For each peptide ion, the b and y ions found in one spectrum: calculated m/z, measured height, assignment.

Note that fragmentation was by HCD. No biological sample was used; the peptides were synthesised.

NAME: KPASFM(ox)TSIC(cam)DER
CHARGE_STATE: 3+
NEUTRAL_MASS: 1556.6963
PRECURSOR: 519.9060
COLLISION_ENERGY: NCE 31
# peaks
175.1190  1000 "y_1"
210.0979  14 "y_3^2"
226.1550  43 "b_2"
304.1616  249 "y_2"
339.6676  14 "b_6^2"
346.6552  10 "y_5^2"
384.2242  10 "b_4"
419.1885  29 "y_3"
531.2925  122 "b_5"
627.7783  5 "b_11^2"
678.3279  21 "b_6"
692.3032  137 "y_5"
866.4077  41 "b_8"
$$$$

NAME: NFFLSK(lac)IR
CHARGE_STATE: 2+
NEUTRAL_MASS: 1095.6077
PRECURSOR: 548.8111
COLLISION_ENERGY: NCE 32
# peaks
175.1190  789 "y_1"
262.1186  373 "b_2"
288.1792  7 "y_4^2"
288.2030  94 "y_2"
344.7213  20 "y_5^2"
405.2133  58 "b_6^2"
409.1870  331 "b_3"
488.3191  214 "y_3"
575.3511  555 "y_4"
688.4352  713 "y_5"
809.4192  72 "b_6"
835.5036  1000 "y_6"
982.5720  26 "y_7"
$$$$

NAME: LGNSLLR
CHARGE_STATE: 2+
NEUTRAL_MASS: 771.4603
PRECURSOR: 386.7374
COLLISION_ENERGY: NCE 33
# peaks
171.1128  220 "b_2"
175.1190  589 "y_1"
285.1557  22 "b_3"
288.2030  112 "y_2"
372.1878  30 "b_4"
401.2871  91 "y_3"
485.2718  7 "b_5"
488.3191  225 "y_4"
602.3621  374 "y_5"
659.3835  1000 "y_6"
$$$$

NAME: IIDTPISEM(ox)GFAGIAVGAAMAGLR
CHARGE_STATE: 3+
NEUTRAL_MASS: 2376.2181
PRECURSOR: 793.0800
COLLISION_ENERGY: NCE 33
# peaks
175.1190  247 "y_1"
227.1754  166 "b_2"
288.2030  46 "y_2"
342.2024  124 "b_3"
345.2245  157 "y_3"
416.2616  151 "y_4"
443.2500  162 "b_4"
540.3028  44 "b_5"
547.3021  150 "y_5"
618.3392  168 "y_6"
653.3868  133 "b_6"
689.3763  171 "y_7"
746.3978  1000 "y_8"
845.4662  425 "y_9"
916.5033  529 "y_10"
1073.5183  63 "b_10"
1086.6088  153 "y_12"
1157.6460  57 "y_13"
1348.6454  184 "b_13"
$$$$

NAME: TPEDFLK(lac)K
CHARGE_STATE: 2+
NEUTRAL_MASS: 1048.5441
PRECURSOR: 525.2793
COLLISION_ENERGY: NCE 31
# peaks
147.1128  188 "y_1"
199.1077  261 "b_2"
328.1503  44 "b_3"
347.2289  267 "y_2"
443.1772  68 "b_4"
452.2266  25 "b_7^2"
460.3130  89 "y_3"
474.7555  1000 "y_7^2"
590.2457  21 "b_5"
607.3813  120 "y_4"
703.3297  14 "b_6"
722.4083  240 "y_5"
851.4509  260 "y_6"
948.5037  78 "y_7"
$$$$

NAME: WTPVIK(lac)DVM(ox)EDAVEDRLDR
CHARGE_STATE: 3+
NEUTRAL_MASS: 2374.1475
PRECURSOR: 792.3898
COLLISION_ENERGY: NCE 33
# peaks
175.1190  558 "y_1"
288.1343  114 "b_2"
487.2567  225 "y_8^2"
559.3311  120 "y_4"
732.3434  297 "y_12^2"
789.8569  421 "y_13^2"
889.9149  724 "y_14^2"
946.4569  779 "y_15^2"
973.5061  159 "y_8"
995.9911  337 "y_16^2"
1044.5176  1000 "y_17^2"
$$$$